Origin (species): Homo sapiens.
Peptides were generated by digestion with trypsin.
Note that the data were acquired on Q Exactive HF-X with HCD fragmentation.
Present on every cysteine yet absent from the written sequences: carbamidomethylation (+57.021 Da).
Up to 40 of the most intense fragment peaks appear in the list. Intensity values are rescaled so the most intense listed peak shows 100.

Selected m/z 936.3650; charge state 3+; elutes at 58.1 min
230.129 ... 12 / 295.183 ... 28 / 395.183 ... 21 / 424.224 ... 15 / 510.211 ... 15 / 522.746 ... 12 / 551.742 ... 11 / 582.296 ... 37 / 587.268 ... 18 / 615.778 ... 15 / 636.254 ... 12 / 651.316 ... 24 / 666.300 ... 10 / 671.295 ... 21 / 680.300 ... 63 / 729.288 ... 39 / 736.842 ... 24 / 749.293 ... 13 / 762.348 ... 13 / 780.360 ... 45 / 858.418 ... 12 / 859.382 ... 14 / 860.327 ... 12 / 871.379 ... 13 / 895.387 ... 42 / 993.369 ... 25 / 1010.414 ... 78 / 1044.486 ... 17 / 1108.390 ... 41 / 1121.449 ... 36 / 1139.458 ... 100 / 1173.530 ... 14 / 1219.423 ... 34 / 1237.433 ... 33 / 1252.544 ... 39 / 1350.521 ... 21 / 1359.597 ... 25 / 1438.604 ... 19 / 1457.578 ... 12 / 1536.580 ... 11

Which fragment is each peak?
295.183 y2
424.224 y3
582.296 y5
749.293 y6
993.369 y8
1108.390 y9
1237.433 y10
1350.521 y11
1536.580 y13
395.183 b3
510.211 b4
636.254 b10++
1457.578 b12
729.288 b12++
651.316 y6-H3PO4
780.360 y7-H3PO4
860.327 y7-H2O
895.387 y8-H3PO4
1010.414 y9-H3PO4
1139.458 y10-H3PO4
1219.423 y10-H2O
1252.544 y11-H3PO4
1438.604 y13-H3PO4
858.418 b7-H3PO4
1044.486 b9-H3PO4
522.746 b9-H3PO4++
1173.530 b10-H3PO4
587.268 b10-H3PO4++
615.778 b11-H3PO4++
1359.597 b12-H3PO4
680.300 b12-H3PO4++
736.842 b13-H3PO4++
230.129 a2

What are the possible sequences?
WAHDK[+4.0251]FS[+79.9663]GEEGEIEDDES[+79.9663]GTENR[+6.0201] (0.95)

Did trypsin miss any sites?
Zero.

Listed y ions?
y2, y3, y5, y6, y8, y9, y10, y11 and y13.

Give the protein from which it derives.
Thyroid hormone receptor-associated protein 3 (THRAP3, Q9Y2W1), residues 922 to 944.